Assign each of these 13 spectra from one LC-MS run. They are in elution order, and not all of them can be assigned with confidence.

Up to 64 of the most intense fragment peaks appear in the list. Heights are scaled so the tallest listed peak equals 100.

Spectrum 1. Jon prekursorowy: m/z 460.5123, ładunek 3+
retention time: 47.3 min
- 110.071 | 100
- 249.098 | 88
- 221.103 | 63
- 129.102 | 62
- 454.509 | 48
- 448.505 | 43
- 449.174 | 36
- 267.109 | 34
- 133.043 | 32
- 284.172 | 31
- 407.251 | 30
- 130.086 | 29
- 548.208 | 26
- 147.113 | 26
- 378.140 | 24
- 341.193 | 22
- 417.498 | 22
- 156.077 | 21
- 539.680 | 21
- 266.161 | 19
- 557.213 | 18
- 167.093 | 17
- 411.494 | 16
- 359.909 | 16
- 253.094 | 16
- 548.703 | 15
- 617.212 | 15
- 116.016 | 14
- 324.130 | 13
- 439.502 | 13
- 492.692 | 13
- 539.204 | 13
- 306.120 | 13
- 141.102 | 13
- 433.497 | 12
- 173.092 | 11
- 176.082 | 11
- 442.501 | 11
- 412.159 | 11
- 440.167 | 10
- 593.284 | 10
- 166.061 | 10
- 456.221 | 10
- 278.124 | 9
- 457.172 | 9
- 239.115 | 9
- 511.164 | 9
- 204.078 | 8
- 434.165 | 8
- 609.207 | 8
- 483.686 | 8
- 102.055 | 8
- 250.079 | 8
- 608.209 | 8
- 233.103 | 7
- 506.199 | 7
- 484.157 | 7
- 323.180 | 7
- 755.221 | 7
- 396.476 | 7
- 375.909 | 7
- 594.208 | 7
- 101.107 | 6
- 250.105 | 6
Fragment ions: 110.07 is imm H | 249.10 is b2-H2O | 129.10 is y1-H2O | 454.51 is prec-H2O+++ | 449.17 is b4-H2O | 267.11 is b2 | 133.04 is imm C(cam) | 130.09 is y1-NH3 | 548.21 is y8-H2O++ | 147.11 is y1 | 378.14 is b3-H2O | 341.19 is y2 | 417.50 is y9+++ | 557.21 is y8++ | 253.09 is internal HD | 548.70 is y8-NH3++ | 617.21 is b9++ | 492.69 is y7++ | 593.28 is y4 | 456.22 is y3 | 457.17 is y6++ | 239.12 is a2 | 511.16 is b8-H2O++ | 609.21 is b5-H2O | 483.69 is y7-H2O++ | 102.06 is a1 | 608.21 is b9-H2O++ | 323.18 is y2-H2O | 101.11 is imm K
Top candidate: EHEAC[Carbamidomethyl]C[Carbamidomethyl]HDH[Carbamidomethyl]K (prob. 0.55); or EHEAC[Carbamidomethyl]C[Carbamidomethyl]HD[Carbamidomethyl]HK (prob. 0.15)
Too few site-determining ions to place the modification firmly.
Observed mass: 1378.515 Da

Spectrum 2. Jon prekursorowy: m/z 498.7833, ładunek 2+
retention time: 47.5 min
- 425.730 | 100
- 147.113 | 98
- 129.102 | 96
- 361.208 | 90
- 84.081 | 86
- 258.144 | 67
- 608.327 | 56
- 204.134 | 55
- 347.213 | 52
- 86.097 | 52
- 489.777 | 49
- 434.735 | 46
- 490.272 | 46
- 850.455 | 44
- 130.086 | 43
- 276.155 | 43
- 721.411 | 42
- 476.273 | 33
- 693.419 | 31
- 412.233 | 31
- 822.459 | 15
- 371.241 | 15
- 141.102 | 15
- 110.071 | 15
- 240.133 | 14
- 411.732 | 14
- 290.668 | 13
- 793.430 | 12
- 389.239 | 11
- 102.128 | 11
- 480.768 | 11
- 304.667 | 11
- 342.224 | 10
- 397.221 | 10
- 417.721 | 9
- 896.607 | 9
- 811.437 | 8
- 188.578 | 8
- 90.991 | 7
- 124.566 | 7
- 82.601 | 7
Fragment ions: 425.73 is b6++ | 147.11 is y1 | 129.10 is y1-H2O | 361.21 is b5++ | 84.08 is imm K-NH3 | 258.14 is y2-H2O | 608.33 is b4 | 86.10 is imm L/I | 489.78 is prec-H2O++ | 490.27 is prec-NH3++ | 850.46 is b6 | 130.09 is y1-NH3 | 276.16 is y2 | 721.41 is b5 | 693.42 is a5 | 822.46 is a6 | 110.07 is imm H | 793.43 is y6-H2O | 389.24 is y3 | 304.67 is b4++ | 342.22 is b2 | 397.22 is y6-H2O++ | 811.44 is y6
Top candidate: [Carbamidomethyl]-KREHLEK (prob. 0.50); or K[Carbamidomethyl]REHLEK (prob. 0.05); or KREH[Carbamidomethyl]LEK (prob. 0.05)
Too few site-determining ions to place the modification firmly.
Observed mass: 995.552 Da

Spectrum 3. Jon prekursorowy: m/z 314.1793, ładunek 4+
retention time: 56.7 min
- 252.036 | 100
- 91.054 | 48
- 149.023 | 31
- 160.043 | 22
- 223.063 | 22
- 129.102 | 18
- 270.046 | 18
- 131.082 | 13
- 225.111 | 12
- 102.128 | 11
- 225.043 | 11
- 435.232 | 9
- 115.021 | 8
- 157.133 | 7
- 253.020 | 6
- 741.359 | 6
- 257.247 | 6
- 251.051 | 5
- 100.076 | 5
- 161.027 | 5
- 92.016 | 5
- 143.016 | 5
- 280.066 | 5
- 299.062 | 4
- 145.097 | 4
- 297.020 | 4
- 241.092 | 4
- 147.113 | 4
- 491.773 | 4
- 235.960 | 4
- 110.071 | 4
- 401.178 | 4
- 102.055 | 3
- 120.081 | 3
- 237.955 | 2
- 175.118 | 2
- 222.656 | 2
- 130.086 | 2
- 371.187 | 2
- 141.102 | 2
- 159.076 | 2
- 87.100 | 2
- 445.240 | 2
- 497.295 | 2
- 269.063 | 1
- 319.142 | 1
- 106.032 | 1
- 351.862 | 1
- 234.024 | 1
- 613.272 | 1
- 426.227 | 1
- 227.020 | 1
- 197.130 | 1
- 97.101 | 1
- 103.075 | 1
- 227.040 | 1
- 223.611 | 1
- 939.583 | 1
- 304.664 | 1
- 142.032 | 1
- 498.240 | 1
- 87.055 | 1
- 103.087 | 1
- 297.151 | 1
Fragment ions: 129.10 is y1-H2O | 435.23 is y6++ | 741.36 is y5 | 147.11 is y1 | 491.77 is y7++ | 110.07 is imm H | 102.06 is imm E | 130.09 is y1-NH3 | 371.19 is y5++ | 497.30 is y3 | 351.86 is y8+++ | 426.23 is y6-H2O++ | 304.66 is y4-H2O++
Top candidate: ISAIKDEH[Carbamidomethyl]RK (prob. 0.35)
Observed mass: 1252.688 Da

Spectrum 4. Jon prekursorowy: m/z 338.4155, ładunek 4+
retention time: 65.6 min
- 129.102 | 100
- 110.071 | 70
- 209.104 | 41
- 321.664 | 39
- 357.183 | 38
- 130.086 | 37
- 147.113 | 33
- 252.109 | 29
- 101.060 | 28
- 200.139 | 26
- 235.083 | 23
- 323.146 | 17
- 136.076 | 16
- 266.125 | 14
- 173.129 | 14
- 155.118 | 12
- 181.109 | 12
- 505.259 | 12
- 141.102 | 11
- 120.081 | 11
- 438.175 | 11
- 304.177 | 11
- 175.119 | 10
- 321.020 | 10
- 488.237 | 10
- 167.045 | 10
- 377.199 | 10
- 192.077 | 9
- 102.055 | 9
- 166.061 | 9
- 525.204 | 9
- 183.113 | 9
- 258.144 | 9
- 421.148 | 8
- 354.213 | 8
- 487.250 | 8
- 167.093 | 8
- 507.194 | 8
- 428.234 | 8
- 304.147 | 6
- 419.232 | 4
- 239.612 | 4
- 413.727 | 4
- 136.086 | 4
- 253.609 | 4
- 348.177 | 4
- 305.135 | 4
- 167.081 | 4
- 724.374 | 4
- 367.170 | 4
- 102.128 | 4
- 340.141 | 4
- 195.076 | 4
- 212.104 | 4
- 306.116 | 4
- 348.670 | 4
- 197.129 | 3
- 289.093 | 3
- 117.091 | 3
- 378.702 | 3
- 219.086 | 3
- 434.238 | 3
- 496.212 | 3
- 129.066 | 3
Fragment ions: 129.10 is y1-H2O | 110.07 is imm H | 209.10 is internal HA | 321.66 is y5++ | 357.18 is y6++ | 130.09 is y1-NH3 | 147.11 is y1 | 252.11 is b2 | 235.08 is b2-NH3 | 323.15 is b3 | 266.13 is internal HQ | 181.11 is internal HA-CO | 505.26 is y4 | 438.18 is b4 | 488.24 is y4-NH3 | 377.20 is y3 | 525.20 is b5 | 258.14 is y2-H2O | 421.15 is b4-NH3 | 487.25 is y4-H2O | 507.19 is b5-H2O | 413.73 is y7++ | 348.18 is y6-H2O++ | 305.14 is b3-H2O | 367.17 is internal HQT | 306.12 is b3-NH3 | 348.67 is y6-NH3++ | 496.21 is internal HQTQ[Deamidated]
Top candidate: NHADSLAHQTQ[Deamidated]K (prob. 0.95)
Backbone bonds with an ion: 9 of 11
From protein: Chaperone protein DnaK (dnaK, P55994)
Observed mass: 1349.633 Da

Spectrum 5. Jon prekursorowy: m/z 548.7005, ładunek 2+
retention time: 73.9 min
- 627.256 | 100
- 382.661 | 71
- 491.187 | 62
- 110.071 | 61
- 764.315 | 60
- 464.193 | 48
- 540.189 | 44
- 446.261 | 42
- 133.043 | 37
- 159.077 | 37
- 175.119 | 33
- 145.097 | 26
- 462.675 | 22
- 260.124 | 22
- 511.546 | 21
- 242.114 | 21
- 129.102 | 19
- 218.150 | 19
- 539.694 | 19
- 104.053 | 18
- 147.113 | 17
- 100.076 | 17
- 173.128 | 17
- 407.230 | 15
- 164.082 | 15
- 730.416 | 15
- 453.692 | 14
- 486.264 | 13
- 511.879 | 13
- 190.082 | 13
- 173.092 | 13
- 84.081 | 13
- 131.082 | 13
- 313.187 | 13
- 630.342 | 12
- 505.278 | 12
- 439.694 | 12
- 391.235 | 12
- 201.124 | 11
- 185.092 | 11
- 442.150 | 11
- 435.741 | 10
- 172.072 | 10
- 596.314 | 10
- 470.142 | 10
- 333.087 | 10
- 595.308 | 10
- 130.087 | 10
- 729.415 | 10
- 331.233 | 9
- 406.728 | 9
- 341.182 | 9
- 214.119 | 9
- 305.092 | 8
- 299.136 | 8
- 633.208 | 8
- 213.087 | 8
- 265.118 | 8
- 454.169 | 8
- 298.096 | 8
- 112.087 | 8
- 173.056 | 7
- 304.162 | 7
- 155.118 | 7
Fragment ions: 627.26 is y4 | 382.66 is y5++ | 491.19 is y7++ | 110.07 is imm H | 764.32 is y5 | 464.19 is y3 | 540.19 is prec-NH3++ | 133.04 is imm C(cam) | 175.12 is y1 | 462.68 is y6++ | 539.69 is prec-H2O++ | 442.15 is a4 | 470.14 is b4 | 333.09 is b3 | 305.09 is a3 | 633.21 is b5 | 298.10 is internal C[Carbamidomethyl]H | 112.09 is imm R-NH3 | 173.06 is b2 | 304.16 is y2
Top candidate: N[Deamidated]GC[Carbamidomethyl]HYC[Carbamidomethyl]ER (prob. 0.99)
Backbone bonds with an ion: 7 of 7
Observed mass: 1095.386 Da

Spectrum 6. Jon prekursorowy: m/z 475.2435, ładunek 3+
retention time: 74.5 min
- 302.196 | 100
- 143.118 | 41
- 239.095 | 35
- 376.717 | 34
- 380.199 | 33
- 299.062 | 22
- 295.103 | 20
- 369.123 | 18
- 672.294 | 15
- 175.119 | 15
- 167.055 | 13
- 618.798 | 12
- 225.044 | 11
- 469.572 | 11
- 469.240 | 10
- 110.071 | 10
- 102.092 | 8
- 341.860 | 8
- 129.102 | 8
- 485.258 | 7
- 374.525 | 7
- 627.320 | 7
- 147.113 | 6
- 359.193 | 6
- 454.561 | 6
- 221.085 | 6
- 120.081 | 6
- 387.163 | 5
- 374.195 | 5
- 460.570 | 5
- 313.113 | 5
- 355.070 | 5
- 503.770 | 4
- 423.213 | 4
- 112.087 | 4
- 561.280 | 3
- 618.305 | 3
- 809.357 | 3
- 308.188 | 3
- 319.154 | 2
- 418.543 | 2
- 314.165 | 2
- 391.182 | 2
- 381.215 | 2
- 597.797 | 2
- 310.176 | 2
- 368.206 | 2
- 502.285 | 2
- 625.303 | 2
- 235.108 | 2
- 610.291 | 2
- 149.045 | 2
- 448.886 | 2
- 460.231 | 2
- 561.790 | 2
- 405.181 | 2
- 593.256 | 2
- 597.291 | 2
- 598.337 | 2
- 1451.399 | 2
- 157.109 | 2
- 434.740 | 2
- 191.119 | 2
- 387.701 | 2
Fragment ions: 143.12 is a1 | 376.72 is y6++ | 380.20 is y9+++ | 672.29 is b5 | 175.12 is y1 | 618.80 is y10-NH3++ | 469.57 is prec-NH3+++ | 469.24 is prec-H2O+++ | 110.07 is imm H | 341.86 is y8+++ | 485.26 is y4-NH3 | 387.16 is internal DDR | 503.77 is y8-NH3++ | 112.09 is imm R-NH3 | 561.28 is y9-NH3++ | 618.31 is y10-H2O++ | 809.36 is b6 | 308.19 is y5++ | 418.54 is y10+++ | 368.21 is y6-NH3++ | 502.29 is y4 | 625.30 is b10++ | 405.18 is b6++ | 598.34 is y5-NH3 | 157.11 is y1-H2O
Top candidate: [Carbamidomethyl]-IDDRDHLGNRR (prob. 0.70)
Observed mass: 1422.709 Da

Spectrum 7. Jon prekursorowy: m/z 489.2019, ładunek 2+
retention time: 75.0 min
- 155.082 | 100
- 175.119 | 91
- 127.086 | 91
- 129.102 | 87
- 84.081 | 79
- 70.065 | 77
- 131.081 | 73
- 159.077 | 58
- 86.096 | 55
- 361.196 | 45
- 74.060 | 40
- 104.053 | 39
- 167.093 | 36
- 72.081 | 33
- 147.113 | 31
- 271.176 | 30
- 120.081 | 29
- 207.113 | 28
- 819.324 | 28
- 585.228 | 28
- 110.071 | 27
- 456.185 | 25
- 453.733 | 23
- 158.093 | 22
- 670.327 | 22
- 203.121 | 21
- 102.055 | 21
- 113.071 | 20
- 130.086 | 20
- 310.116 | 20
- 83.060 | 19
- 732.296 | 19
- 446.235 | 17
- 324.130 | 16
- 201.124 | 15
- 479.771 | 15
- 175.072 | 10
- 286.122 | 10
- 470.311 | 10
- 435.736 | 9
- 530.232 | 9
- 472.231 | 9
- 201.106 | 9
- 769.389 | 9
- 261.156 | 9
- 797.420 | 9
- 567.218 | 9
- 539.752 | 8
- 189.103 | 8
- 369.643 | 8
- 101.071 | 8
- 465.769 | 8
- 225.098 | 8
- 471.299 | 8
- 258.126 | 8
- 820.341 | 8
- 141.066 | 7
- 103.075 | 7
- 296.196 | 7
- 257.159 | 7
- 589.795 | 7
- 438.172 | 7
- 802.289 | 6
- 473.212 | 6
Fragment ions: 131.08 is a2 | 159.08 is b2 | 120.08 is imm F | 819.32 is y6 | 585.23 is y4 | 110.07 is imm H | 456.19 is y3 | 102.06 is imm E | 732.30 is y5 | 567.22 is y4-H2O | 141.07 is b2-H2O | 438.17 is y3-H2O
Top candidate: ASSFEH[Carbamidomethyl]NE (prob. 0.50); or ASSFEHNE[Carbamidomethyl] (prob. 0.20)
Too few site-determining ions to place the modification firmly.
Observed mass: 976.389 Da

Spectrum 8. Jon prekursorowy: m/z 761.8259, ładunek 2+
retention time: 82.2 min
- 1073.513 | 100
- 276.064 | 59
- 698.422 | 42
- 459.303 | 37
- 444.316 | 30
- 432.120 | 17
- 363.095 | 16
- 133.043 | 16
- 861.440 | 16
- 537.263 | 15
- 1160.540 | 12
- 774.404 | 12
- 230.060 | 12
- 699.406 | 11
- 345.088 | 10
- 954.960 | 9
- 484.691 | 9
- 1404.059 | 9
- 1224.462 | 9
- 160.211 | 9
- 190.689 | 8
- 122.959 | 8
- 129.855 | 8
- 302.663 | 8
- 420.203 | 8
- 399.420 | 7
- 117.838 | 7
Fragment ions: no assignments
Top candidate: unknown
Observed mass: 1521.637 Da

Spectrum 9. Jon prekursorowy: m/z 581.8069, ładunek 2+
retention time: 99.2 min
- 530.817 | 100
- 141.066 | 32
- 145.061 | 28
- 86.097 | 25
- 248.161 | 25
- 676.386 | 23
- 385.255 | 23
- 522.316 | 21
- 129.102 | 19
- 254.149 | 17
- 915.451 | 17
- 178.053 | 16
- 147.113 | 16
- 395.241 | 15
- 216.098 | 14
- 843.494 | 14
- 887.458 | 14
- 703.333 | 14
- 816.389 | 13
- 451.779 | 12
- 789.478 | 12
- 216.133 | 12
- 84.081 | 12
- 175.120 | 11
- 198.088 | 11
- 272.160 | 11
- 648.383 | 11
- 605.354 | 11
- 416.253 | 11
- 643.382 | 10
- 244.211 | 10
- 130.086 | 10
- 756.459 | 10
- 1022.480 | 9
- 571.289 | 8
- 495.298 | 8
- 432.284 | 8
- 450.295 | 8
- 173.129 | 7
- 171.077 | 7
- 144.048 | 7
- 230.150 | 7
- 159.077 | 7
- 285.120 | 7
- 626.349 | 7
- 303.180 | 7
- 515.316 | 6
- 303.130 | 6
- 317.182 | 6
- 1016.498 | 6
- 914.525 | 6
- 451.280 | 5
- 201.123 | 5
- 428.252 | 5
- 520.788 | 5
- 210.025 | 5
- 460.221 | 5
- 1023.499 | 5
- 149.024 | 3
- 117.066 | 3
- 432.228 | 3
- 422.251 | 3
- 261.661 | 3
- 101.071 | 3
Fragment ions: 86.10 is imm L/I | 248.16 is y2 | 129.10 is y1-H2O | 915.45 is b8 | 147.11 is y1 | 887.46 is a8 | 816.39 is b7 | 84.08 is imm K-NH3 | 130.09 is y1-NH3 | 571.29 is b4 | 230.15 is y2-H2O | 1016.50 is b9
Top candidate: [Carbamidomethyl]-RELDTSGVTK (prob. 0.20); or RE[Carbamidomethyl]LDTSGVTK (prob. 0.10); or RELD[Carbamidomethyl]TSGVTK (prob. 0.05)
Too few site-determining ions to place the modification firmly.
Observed mass: 1161.599 Da

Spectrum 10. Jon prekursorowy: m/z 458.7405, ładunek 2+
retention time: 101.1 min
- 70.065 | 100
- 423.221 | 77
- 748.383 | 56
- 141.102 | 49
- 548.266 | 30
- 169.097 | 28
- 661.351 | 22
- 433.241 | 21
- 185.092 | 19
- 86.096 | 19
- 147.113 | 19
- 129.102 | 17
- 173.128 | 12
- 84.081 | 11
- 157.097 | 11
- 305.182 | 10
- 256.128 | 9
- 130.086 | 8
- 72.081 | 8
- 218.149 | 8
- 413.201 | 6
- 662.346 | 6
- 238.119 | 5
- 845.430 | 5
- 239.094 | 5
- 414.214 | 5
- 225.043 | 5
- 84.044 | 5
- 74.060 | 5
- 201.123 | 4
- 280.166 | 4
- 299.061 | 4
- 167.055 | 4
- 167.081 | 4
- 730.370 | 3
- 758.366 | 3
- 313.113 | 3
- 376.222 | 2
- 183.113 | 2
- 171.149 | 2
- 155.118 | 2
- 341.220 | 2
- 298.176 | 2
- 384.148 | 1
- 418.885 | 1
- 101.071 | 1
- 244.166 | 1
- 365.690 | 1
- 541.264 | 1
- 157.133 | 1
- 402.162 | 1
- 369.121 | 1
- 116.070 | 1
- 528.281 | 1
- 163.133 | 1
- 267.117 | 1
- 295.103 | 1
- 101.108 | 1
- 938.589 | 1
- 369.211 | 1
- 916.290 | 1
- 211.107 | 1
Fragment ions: 70.07 is imm P | 423.22 is y9++ | 748.38 is y8 | 141.10 is a2 | 548.27 is y6 | 169.10 is b2 | 661.35 is y7 | 433.24 is y5 | 185.09 is internal PS | 86.10 is imm L/I | 147.11 is y1 | 129.10 is y1-H2O | 84.08 is imm K-NH3 | 157.10 is internal PS-CO | 305.18 is y3 | 256.13 is b3 | 130.09 is y1-NH3 | 218.15 is y2 | 413.20 is internal PSLN[Deamidated] | 238.12 is b3-H2O | 845.43 is y9 | 414.21 is y9-H2O++ | 201.12 is y2-NH3 | 280.17 is internal PSL-H2O | 167.08 is internal PS-H2O | 730.37 is y8-H2O | 376.22 is y4 | 341.22 is a4 | 298.18 is internal PSL | 365.69 is y8-H2O++ | 541.26 is b6 | 101.11 is imm K | 369.21 is b4
Top candidate: APSLN[Deamidated]GASAK (prob. 0.99)
Backbone bonds with an ion: 9 of 9
From protein: Glutamyl-tRNA(Gln) amidotransferase subunit A (gatA, P56114)
Observed mass: 915.466 Da

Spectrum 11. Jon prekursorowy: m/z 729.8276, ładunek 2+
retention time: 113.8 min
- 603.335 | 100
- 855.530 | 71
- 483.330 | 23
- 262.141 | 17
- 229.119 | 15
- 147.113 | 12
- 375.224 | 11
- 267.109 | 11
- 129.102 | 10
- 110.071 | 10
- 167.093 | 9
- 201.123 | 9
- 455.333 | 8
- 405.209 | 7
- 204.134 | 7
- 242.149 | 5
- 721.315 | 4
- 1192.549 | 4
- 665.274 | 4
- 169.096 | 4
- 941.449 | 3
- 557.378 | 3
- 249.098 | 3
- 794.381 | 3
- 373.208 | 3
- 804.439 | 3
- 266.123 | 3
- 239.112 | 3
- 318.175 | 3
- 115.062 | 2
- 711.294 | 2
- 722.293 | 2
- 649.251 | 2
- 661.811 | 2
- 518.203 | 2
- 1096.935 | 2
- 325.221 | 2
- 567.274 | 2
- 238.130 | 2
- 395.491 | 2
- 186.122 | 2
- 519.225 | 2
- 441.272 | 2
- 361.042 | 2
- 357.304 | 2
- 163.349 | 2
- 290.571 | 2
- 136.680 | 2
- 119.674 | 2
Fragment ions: 147.11 is y1 | 267.11 is b2 | 129.10 is y1-H2O | 110.07 is imm H | 405.21 is y4 | 204.13 is y2 | 721.32 is prec-NH3++ | 1192.55 is y11 | 665.27 is b5 | 941.45 is y9 | 249.10 is b2-H2O | 794.38 is y8 | 239.11 is a2 | 318.18 is y3 | 722.29 is b6 | 518.20 is b4 | 186.12 is y2-H2O
Top candidate: HEGH[Carbamidomethyl]FGFNASNGK (prob. 0.75)
Observed mass: 1457.641 Da

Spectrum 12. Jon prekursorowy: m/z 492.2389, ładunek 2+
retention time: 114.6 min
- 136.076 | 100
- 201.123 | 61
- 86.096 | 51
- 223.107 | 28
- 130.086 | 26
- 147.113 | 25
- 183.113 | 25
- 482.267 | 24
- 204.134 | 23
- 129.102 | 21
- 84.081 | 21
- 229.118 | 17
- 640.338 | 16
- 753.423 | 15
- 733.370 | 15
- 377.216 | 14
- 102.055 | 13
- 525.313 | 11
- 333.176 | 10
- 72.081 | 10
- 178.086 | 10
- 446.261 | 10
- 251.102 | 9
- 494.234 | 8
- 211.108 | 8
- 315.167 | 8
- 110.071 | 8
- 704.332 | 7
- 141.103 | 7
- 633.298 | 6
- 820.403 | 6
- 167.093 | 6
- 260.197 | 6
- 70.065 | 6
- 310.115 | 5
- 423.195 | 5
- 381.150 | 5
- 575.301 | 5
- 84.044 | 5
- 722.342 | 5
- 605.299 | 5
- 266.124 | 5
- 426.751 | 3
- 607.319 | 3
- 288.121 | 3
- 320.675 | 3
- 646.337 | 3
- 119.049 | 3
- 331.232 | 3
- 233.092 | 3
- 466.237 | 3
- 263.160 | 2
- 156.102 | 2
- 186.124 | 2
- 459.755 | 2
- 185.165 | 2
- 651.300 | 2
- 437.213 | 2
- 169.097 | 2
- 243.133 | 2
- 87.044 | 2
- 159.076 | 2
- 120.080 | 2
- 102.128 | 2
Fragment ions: 136.08 is imm Y | 86.10 is imm L/I | 223.11 is a2 | 130.09 is y1-NH3 | 147.11 is y1 | 129.10 is y1-H2O | 84.08 is imm K-NH3 | 733.37 is y6 | 102.06 is imm E | 333.18 is y2 | 446.26 is y3 | 251.10 is b2 | 315.17 is y2-H2O | 820.40 is y7 | 575.30 is y4 | 84.04 is imm E-H2O | 288.12 is internal SAE | 646.34 is y5 | 233.09 is b2-H2O | 651.30 is b6 | 243.13 is internal EL | 159.08 is internal SA
Top candidate: YSSAELE[Carbamidomethyl]K (prob. 0.75)
Observed mass: 982.463 Da

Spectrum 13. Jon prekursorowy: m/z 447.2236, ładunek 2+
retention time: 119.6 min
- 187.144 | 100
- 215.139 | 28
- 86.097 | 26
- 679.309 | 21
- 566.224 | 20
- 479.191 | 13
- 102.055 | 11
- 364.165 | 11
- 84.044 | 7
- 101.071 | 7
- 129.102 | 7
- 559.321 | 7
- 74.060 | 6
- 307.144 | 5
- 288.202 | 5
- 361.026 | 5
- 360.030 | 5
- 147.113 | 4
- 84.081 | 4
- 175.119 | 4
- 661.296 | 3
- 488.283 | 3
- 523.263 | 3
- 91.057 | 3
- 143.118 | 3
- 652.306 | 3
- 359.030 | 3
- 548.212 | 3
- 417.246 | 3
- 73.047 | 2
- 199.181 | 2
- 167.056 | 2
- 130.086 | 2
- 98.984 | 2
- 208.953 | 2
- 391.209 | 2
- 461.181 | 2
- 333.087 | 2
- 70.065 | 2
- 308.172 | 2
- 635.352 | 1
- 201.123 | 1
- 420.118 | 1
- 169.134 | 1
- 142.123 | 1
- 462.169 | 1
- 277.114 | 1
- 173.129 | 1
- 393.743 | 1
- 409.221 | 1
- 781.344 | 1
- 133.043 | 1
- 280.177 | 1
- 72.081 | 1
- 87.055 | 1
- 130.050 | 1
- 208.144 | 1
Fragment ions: 187.14 is a2 | 215.14 is b2 | 86.10 is imm L/I | 679.31 is y6 | 566.22 is y5 | 479.19 is y4 | 364.17 is y3 | 129.10 is y1-H2O | 74.06 is a1 | 307.14 is y2 | 147.11 is y1 | 84.08 is imm K-NH3 | 661.30 is y6-H2O | 548.21 is y5-H2O | 130.09 is y1-NH3 | 461.18 is y4-H2O | 333.09 is internal N[Deamidated]GC[Carbamidomethyl] | 201.12 is internal LS | 420.12 is internal SN[Deamidated]GC[Carbamidomethyl] | 462.17 is y4-NH3 | 173.13 is internal LS-CO | 133.04 is imm C(cam)
Top candidate: TLLSN[Deamidated]GC[Carbamidomethyl]K (prob. 0.99)
Backbone bonds with an ion: 6 of 7
From protein: NADP-specific glutamate dehydrogenase (gdhA, P55990)
Observed mass: 892.433 Da

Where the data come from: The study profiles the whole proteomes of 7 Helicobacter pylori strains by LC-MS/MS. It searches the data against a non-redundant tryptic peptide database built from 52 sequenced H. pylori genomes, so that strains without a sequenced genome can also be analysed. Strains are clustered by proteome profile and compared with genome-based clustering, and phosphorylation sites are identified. Conditions of this sample: organism: Helicobacter pylori. For digestion, trypsin was used.